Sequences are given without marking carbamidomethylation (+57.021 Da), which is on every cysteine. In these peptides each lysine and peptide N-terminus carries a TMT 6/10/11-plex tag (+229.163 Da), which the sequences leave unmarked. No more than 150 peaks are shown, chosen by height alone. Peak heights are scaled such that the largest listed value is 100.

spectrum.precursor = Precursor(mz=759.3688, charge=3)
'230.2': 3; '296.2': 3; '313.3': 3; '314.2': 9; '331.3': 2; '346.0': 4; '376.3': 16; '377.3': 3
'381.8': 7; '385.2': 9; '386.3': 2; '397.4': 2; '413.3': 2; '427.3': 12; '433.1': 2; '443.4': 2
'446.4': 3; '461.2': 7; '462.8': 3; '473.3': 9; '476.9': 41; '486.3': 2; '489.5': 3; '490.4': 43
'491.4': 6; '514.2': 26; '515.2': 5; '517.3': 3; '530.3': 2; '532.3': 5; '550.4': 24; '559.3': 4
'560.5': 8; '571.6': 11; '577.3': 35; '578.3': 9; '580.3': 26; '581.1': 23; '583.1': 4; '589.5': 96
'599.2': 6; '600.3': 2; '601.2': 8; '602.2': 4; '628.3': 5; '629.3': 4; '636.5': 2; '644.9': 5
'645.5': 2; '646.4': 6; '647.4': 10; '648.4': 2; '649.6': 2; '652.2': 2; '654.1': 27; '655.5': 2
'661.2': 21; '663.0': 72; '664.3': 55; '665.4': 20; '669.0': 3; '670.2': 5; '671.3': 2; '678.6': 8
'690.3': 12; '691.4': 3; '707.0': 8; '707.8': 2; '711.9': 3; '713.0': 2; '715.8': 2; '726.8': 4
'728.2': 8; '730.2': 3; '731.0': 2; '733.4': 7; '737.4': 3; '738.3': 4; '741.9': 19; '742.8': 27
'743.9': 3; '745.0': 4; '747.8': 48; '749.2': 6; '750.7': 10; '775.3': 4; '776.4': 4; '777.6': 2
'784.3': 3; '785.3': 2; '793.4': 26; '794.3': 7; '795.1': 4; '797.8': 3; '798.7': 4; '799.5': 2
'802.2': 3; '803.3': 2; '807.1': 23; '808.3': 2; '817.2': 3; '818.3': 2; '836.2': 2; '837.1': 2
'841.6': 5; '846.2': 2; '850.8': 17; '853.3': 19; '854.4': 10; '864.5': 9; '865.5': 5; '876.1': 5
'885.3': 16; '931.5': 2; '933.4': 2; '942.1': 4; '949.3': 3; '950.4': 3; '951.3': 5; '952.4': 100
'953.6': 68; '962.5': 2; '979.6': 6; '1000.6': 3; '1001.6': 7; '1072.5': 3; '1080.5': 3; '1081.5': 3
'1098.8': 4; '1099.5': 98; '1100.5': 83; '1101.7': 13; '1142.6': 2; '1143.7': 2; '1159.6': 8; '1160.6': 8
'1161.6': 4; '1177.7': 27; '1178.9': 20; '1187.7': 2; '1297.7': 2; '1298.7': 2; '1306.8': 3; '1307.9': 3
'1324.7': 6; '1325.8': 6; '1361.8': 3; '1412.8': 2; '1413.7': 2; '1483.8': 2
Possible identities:
- ADNCYVFPTDAESSNK, 0.99
Error: +0.6 ppm; Intensity explained: 64%; Cleavages seen: 12 of 15; Species: Paratrimastix pyriformis; Observed mass: 2275.085 Da; Residues the ladder does not order: A1-C4
Annotated peaks:
376.3  y1 +K
490.4  y2 +N
577.3  y3 +S
664.3  y4 +S
793.4  y5 +E
864.5  y6 +A
1080.5  y8 +TD
1177.7  y9 +P
589.5  y9(2+)
1324.7  y10 +F
663.0  y10(2+)
690.3  b4
853.3  b5 +Y
427.3  b5(2+)
952.4  b6 +V
476.9  b6(2+)
1099.5  b7 +F
550.4  b7(2+)
1297.7  b9 +PT
742.8  b11(2+) +DA
807.1  b12(2+) +E
850.8  b13(2+) +S
473.3  y2-17
559.3  y3-18
646.4  y4-18
647.4  y4-17
580.3  y9-18(2+)
1081.5  b7-18
377.3  y1 iso1
491.4  y2 iso1
578.3  y3 iso1
648.4  y4-17 iso1
665.4  y4 iso1
691.4  b4 iso1
794.3  y5 iso1
854.4  b5 iso1
865.5  y6 iso1
953.6  b6 iso1
1100.5  b7 iso1
1298.7  b9 iso1
1325.8  y10 iso1

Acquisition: The analysed material came from Paratrimastix pyriformis. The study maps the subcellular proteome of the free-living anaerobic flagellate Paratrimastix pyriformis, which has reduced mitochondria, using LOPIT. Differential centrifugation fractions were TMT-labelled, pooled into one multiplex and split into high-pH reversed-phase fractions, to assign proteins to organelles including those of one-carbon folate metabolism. Sample conditions: material: cells; tmt channels: differential centrifugation subcellular fractions (LOPIT). The proteins had been digested by trypsin. Setup: Orbitrap Fusion, CID. Fragment m/z values are accurate only to about 0.5.